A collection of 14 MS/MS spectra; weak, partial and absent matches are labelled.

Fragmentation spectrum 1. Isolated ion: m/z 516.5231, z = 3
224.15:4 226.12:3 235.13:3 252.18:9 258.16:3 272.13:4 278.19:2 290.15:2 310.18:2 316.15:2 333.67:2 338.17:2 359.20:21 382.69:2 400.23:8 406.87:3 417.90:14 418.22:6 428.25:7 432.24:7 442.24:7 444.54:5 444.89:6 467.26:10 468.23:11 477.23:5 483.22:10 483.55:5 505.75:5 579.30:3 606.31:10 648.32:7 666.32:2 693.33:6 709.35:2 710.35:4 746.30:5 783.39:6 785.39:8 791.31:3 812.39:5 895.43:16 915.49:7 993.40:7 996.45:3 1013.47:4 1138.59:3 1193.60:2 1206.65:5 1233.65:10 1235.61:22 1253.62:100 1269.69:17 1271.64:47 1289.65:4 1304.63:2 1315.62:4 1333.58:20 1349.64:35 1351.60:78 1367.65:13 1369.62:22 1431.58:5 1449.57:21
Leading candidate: unidentified

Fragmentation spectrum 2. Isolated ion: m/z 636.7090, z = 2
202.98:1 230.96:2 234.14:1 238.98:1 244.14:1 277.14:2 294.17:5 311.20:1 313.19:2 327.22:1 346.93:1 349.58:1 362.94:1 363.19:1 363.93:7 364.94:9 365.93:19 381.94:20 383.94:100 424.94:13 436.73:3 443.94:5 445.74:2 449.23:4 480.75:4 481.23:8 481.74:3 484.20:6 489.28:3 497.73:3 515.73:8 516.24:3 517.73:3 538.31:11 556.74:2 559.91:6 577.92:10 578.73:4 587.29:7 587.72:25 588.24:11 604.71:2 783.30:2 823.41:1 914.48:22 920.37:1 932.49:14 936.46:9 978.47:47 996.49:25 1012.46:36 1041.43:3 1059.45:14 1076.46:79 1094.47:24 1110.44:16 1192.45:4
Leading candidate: HRS(+79.97)RS(+79.97)M(+15.99)S(+79.97)R (confidence 0.80)
Matched peaks:
* 244.14 = y_2-H3PO4
* 277.14 = b_2-NH3
* 294.17 = b_2
* 363.19 = b_3-H3PO4
* 587.72 = prec-H3PO4 2+
* 604.71 = prec-CH4SO 2+

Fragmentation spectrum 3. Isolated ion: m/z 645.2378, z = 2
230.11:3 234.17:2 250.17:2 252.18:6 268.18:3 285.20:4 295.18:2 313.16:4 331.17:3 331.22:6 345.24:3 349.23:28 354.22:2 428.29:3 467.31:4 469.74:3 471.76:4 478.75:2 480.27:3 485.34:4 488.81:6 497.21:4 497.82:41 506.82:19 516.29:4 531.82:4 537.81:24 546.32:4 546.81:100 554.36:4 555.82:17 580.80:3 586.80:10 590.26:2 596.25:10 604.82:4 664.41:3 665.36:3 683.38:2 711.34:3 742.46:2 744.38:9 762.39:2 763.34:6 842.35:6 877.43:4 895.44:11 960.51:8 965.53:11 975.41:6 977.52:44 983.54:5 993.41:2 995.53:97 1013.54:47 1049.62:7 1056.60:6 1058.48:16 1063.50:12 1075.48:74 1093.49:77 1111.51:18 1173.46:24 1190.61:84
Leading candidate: KRS(+79.97)IS(+79.97)ES(+79.97)SR (confidence 0.25) / KRS(+79.97)IS(+79.97)ESS(+79.97)R (confidence 0.15)
Localization is not certain.
Matched peaks for the first candidate:
* 268.18 = b_2-NH3
* 285.20 = b_2
* 331.17 = y_3-H3PO4
* 354.22 = b_3-H3PO4
* 467.31 = b_4-H3PO4
* 596.25 = prec-H3PO4 2+
* 763.34 = b_6-H3PO4

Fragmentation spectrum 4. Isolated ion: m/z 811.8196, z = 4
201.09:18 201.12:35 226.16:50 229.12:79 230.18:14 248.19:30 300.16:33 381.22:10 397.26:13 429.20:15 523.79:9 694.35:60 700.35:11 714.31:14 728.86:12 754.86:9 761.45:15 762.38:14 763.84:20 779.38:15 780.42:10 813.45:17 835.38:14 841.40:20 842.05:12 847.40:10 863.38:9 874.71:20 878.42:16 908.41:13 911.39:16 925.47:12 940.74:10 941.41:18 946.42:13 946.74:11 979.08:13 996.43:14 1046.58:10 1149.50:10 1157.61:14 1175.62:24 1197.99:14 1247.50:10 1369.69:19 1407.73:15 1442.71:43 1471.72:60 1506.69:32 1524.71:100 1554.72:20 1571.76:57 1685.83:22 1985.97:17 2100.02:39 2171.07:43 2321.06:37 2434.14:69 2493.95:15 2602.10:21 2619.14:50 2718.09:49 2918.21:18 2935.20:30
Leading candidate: LDAEPKPC(+57.02)S(+79.97)DTNS(+79.97)DS(+79.97)PDEGLDHNIHIK (confidence 0.35) / LDAEPKPC(+57.02)S(+79.97)DT(+79.97)NSDS(+79.97)PDEGLDHNIHIK (confidence 0.25) / LDAEPKPC(+57.02)SDT(+79.97)NS(+79.97)DS(+79.97)PDEGLDHNIHIK (confidence 0.20)
Localization is not certain.
Organism: Homo sapiens
Matched peaks for the first candidate:
* 201.12 = a_2
* 229.12 = b_2
* 300.16 = b_3
* 381.22 = y_6 2+
* 397.26 = y_3
* 429.20 = b_4
* 523.79 = y_9 2+
* 694.35 = y_12 2+
* 728.86 = y_13-H3PO4 2+
* 761.45 = y_6
* 1046.58 = y_9
* 1157.61 = y_10-H2O
* 1175.62 = y_10
* 1369.69 = y_12-H2O
* 1554.72 = y_13
* 1571.76 = y_14-H3PO4
* 2718.09 = y_23-H3PO4
* 2918.21 = y_25-H3PO4

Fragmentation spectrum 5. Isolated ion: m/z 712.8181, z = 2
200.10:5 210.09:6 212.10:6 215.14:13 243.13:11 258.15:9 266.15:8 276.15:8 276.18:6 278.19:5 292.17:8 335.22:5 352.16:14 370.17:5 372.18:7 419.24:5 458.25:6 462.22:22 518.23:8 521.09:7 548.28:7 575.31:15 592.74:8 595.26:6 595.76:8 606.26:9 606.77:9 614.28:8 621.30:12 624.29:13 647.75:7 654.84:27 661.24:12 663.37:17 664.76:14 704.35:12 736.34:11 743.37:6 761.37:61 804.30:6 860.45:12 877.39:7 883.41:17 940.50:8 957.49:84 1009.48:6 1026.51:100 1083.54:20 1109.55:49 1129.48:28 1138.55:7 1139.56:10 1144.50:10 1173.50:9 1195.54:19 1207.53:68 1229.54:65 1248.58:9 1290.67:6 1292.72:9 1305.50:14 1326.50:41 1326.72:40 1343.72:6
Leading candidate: AAGTS(+79.97)PVGEIGEEK (confidence 0.95) / AAGT(+79.97)SPVGEIGEEK (confidence 0.05)
Localization is not certain.
Modifications: phosphorylation on S5
Matched intensity: 38%
Cleavages seen: 8 of 13
Organism: Homo sapiens
Termini: one end was not made by the enzyme
Matched peaks for the first candidate:
* 200.10 = b_3
* 258.15 = y_2-H2O
* 276.15 = y_2
* 370.17 = b_5-H3PO4
* 462.22 = y_4
* 575.31 = y_5
* 704.35 = y_6
* 743.37 = y_7-H2O
* 761.37 = y_7
* 860.45 = y_8
* 957.49 = y_9
* 1026.51 = y_10-H3PO4
* 1207.53 = y_11-H2O

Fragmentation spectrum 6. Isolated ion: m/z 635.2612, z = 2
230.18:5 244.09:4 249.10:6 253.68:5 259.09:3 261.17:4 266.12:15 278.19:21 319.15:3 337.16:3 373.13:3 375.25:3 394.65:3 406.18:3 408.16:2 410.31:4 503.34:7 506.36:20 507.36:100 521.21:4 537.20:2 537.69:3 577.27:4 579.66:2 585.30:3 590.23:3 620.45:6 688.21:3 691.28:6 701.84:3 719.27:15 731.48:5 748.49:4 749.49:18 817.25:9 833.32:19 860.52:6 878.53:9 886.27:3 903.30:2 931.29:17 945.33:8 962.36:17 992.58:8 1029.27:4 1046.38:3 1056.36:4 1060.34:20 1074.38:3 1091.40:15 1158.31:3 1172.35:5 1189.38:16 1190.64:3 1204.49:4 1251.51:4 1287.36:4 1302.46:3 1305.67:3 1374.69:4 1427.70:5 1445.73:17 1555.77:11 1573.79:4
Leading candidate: not identified

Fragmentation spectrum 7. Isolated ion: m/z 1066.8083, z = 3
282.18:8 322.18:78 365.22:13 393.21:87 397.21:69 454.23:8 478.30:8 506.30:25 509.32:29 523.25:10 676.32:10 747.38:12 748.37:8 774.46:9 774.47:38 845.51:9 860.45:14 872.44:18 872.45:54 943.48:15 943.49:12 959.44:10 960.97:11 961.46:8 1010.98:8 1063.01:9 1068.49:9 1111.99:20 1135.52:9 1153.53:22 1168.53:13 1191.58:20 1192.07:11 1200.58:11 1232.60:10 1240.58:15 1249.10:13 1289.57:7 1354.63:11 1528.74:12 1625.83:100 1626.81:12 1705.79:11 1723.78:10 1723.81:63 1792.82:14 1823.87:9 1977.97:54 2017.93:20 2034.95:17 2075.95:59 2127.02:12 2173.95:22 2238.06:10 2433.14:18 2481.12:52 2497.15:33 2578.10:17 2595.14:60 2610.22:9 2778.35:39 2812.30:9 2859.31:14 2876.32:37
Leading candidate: EAQNLAFTGLNLVARN(+0.98)EC(+57.02)S(+79.97)RDGDPAEGGR (confidence 0.15) / EAQN(+0.98)LAFTGLNLVARNEC(+57.02)S(+79.97)RDGDPAEGGR (confidence 0.15) / S(+79.97)PLKNDKDGMMYGPPVGTYHDPSAQEAGR (confidence 0.15) / EAQNLAFTGLN(+0.98)LVARNEC(+57.02)S(+79.97)RDGDPAEGGR (confidence 0.10)
Matched peaks for the first candidate:
* 1200.58 = b_22-H3PO4 2+
* 1240.58 = b_22-H2O 2+
* 2481.12 = b_22-NH3
* 2595.14 = b_23-H2O
* 2812.30 = b_26-H3PO4

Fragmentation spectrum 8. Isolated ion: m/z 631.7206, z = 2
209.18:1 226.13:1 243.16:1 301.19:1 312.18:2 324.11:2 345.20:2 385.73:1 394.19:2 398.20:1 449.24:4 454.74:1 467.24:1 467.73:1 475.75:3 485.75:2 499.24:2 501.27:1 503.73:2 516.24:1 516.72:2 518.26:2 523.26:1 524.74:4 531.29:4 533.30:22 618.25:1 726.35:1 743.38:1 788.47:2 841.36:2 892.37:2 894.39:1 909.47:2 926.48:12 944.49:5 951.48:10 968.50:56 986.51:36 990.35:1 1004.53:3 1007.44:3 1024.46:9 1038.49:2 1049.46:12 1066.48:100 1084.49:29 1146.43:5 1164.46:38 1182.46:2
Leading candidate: S(+79.97)RS(+79.97)RS(+79.97)HHR (confidence 0.90)
Modifications: phosphorylation on S1, phosphorylation on S3 and phosphorylation on S5
Matched intensity: 4%
Cleavages seen: 3 of 7
Organism: Homo sapiens
Matched peaks:
* 226.13 = b_2-H3PO4
* 312.18 = y_2
* 324.11 = b_2
* 449.24 = y_3
* 499.24 = y_7-H3PO4 2+
* 518.26 = y_4-H3PO4
* 841.36 = y_6-H3PO4
* 990.35 = b_7-H3PO4

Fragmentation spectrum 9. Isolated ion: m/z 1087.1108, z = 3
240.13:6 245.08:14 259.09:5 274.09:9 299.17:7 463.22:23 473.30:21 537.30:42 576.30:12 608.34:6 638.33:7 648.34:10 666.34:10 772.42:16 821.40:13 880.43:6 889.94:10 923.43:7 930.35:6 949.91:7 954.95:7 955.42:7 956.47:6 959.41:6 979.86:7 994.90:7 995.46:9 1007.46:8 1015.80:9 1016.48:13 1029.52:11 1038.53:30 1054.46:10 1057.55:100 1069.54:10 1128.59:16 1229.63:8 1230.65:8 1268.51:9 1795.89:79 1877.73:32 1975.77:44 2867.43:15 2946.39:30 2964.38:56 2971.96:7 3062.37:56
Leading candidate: AYDLLRAAS(+79.97)ENSQDALRVVS(+79.97)T(+79.97)S(+79.97)GEQMK (confidence 0.10) / AYDLLRAAS(+79.97)ENS(+79.97)QDALRVVS(+79.97)TS(+79.97)GEQMK (confidence 0.10) / AYDLLRAAS(+79.97)ENS(+79.97)QDALRVVS(+79.97)T(+79.97)SGEQMK (confidence 0.10) / AYDLLRAASENS(+79.97)QDALRVVS(+79.97)T(+79.97)S(+79.97)GEQMK (confidence 0.05)
Localization is not certain.
Matched peaks for the first candidate:
* 463.22 = b_4
* 576.30 = b_5
* 979.86 = y_16-NH3 2+
* 1054.46 = prec-H3PO4 3+
* 1975.77 = y_16

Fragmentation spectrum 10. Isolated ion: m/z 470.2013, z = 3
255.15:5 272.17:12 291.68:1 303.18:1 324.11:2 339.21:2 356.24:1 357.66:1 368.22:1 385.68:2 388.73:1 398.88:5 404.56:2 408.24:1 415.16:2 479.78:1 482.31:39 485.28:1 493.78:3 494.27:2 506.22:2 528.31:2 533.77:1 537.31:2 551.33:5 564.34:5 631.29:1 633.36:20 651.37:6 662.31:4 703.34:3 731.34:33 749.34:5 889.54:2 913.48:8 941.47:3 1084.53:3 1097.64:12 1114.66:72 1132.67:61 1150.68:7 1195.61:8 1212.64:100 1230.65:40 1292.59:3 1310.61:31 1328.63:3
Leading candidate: RS(+79.97)LS(+79.97)RS(+79.97)PLPR (confidence 0.90)
Modifications: phosphorylation on S2, phosphorylation on S4 and phosphorylation on S6
Matched intensity: 14%
Cleavages seen: 3 of 9
Organism: Homo sapiens
Matched peaks:
* 255.15 = y_2-NH3
* 272.17 = y_2
* 324.11 = b_2
* 339.21 = b_3-H3PO4
* 368.22 = y_3-NH3
* 415.16 = b_6-H3PO4 2+
* 482.31 = y_4
* 506.22 = b_4-H3PO4
* 551.33 = y_5-H3PO4
* 631.29 = y_5-H2O
* 662.31 = b_5-H3PO4

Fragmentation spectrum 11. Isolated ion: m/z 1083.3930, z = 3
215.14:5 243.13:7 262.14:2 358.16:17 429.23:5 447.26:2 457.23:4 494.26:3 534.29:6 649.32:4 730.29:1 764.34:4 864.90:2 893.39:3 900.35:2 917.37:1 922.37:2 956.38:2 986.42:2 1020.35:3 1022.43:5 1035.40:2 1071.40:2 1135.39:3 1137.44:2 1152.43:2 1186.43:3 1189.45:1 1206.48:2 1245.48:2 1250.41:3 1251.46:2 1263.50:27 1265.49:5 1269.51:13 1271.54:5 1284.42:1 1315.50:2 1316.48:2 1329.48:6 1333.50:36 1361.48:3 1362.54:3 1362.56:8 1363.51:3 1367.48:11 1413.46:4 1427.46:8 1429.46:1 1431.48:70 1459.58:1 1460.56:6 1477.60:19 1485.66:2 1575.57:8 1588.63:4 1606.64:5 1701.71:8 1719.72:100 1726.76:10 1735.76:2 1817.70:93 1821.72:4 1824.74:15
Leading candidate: no confident match

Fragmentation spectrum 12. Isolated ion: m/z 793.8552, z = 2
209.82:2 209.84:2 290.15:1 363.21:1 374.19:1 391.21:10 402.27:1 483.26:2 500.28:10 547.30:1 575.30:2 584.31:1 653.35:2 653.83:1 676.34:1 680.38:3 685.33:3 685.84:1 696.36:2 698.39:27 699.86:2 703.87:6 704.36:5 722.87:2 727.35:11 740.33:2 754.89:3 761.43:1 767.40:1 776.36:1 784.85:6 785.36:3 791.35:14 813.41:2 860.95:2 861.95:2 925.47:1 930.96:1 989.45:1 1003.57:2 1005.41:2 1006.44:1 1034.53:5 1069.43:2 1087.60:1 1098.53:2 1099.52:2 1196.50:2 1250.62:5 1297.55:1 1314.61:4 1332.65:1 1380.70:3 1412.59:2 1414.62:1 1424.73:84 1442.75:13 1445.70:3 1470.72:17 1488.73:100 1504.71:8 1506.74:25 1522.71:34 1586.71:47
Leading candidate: FSRPSM(+15.99)S(+79.97)PTPLDR (confidence 0.99)
Modifications: oxidation on M6 and phosphorylation on S7
Matched intensity: 27%
Cleavages seen: 6 of 12
Organism: Homo sapiens
Termini: one end was not made by the enzyme
Matched peaks:
* 290.15 = y_2
* 363.21 = a_3
* 374.19 = b_3-NH3
* 391.21 = b_3
* 483.26 = y_4-NH3
* 500.28 = y_4
* 547.30 = a_5
* 575.30 = b_5
* 584.31 = y_5-NH3
* 680.38 = y_6-H2O
* 698.39 = y_6
* 767.40 = y_7-H3PO4
* 784.85 = prec-H2O 2+
* 791.35 = b_7-H3PO4
* 989.45 = b_9-H3PO4
* 1069.43 = b_9-H2O
* 1098.53 = y_10-H3PO4
* 1196.50 = y_10
* 1314.61 = b_12-H3PO4
* 1412.59 = b_12
* 1586.71 = prec

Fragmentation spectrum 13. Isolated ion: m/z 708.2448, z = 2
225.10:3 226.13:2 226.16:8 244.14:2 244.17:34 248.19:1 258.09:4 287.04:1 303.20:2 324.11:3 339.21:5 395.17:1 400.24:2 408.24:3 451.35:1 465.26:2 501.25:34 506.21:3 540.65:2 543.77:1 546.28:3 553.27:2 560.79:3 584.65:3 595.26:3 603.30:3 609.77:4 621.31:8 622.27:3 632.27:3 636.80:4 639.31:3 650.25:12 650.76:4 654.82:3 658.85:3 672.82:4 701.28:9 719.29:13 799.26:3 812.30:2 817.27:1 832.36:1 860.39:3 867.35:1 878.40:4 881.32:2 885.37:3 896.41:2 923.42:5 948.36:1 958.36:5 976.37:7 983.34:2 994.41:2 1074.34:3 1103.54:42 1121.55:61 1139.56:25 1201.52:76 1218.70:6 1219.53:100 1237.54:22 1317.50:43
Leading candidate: RS(+79.97)LS(+79.97)GSS(+79.97)PC(+57.02)PK (confidence 0.60) / RS(+79.97)LS(+79.97)GS(+79.97)SPC(+57.02)PK (confidence 0.15) / RS(+79.97)LSGS(+79.97)S(+79.97)PC(+57.02)PK (confidence 0.10)
Localization is not certain.
Organism: Homo sapiens
Matched peaks for the first candidate:
* 226.13 = b_2-H3PO4
* 226.16 = y_2-H2O
* 244.17 = y_2
* 324.11 = b_2
* 339.21 = b_3-H3PO4
* 501.25 = y_4
* 506.21 = b_4-H3PO4
* 650.25 = y_5-H2O
* 812.30 = y_7
* 817.27 = b_7-H3PO4
* 881.32 = y_8-H3PO4
* 994.41 = y_9-H3PO4
* 1074.34 = b_9-H3PO4

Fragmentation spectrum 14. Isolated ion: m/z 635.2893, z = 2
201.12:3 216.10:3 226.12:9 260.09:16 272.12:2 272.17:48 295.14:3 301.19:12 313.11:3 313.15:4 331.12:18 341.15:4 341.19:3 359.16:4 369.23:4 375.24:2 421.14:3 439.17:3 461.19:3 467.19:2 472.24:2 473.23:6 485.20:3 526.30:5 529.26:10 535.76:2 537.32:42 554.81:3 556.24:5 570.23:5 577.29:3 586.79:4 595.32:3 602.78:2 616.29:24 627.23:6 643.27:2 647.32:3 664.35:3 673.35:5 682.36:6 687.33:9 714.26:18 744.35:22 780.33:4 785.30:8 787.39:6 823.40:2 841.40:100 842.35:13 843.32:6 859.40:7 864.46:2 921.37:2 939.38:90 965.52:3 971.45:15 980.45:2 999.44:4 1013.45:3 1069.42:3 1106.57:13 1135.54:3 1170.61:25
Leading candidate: STTSISS(+79.97)PQPGK (confidence 0.65) / STTSIS(+79.97)SPQPGK (confidence 0.15)
Localization is not certain.
Matched peaks for the first candidate:
* 272.12 = b_3-H2O
* 301.19 = y_3
* 359.16 = b_4-H2O
* 472.24 = b_5-H2O
* 526.30 = y_5
* 577.29 = b_6
* 595.32 = y_6-H3PO4
* 682.36 = y_7-H3PO4
* 780.33 = y_7
* 980.45 = y_9

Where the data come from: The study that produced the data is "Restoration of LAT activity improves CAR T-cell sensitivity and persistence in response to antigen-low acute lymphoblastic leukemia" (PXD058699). The sample was taken from Homo sapiens. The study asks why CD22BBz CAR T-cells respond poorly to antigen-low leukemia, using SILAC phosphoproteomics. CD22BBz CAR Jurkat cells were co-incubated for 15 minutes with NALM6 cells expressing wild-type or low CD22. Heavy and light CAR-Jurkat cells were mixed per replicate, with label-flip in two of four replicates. The sample was digested using trypsin. Data were collected on Q Exactive HF-X. Fragment peaks have been charge-reduced to 1+ wherever their charge could be determined.